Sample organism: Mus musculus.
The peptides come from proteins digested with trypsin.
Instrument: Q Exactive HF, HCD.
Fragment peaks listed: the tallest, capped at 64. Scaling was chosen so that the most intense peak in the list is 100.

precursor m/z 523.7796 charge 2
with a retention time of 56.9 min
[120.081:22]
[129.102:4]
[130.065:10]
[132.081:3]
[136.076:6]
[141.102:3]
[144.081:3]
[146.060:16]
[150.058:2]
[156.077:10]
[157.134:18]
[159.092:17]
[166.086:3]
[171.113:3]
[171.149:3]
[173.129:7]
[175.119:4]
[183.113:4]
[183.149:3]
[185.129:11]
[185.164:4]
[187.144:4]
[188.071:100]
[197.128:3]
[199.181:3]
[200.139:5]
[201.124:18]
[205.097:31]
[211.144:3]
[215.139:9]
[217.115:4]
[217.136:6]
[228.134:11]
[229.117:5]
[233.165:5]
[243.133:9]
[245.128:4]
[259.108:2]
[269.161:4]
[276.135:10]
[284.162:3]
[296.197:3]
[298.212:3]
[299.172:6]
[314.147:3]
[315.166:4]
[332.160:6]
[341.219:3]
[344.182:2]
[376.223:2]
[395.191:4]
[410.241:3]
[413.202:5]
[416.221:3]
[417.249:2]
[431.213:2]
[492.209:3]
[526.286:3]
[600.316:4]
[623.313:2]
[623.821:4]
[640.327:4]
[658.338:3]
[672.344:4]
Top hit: IETSINLAW
Match confidence: confident
Other candidates: none in contention
Modifications: none
Error: +0.2 ppm
Bonds covered: 6 of 8
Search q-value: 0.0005
Protein's organism: Mus musculus
Specificity: one end was not made by the enzyme
Stretches of unproven order: I1-E2, I5-N6
Labelled peaks: 159.092: imm. W, 205.097: y(1), 215.139: a(2), 243.133: b(2), 276.135: y(2), 299.172: int. NLA, 315.166: int. SIN, 341.219: int. INL, 344.182: b(3), 413.202: b(4)-H2O, 431.213: b(4), 526.286: b(5)-H2O, 640.327: b(6)-H2O, 658.338: b(6)